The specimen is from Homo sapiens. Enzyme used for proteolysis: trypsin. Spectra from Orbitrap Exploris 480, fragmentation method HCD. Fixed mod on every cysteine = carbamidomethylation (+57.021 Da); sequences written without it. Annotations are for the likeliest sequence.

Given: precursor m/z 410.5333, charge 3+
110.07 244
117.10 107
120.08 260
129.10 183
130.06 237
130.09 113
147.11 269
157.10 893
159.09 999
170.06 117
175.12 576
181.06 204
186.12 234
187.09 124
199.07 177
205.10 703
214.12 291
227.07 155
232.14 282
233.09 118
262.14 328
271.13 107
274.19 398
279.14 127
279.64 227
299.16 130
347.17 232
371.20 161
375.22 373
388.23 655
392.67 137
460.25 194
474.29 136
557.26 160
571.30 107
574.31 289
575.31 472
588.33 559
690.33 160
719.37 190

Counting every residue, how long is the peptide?
It contains 10 residues.

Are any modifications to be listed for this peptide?
Yes; deamidation on N8.

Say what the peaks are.
175.12 y1
232.14 y2
347.17 y3
460.25 y4
299.16 y5^2+
110.07 H immonium
120.08 F immonium

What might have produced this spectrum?
VQEFEHIN[Deamidated]GR (0.98)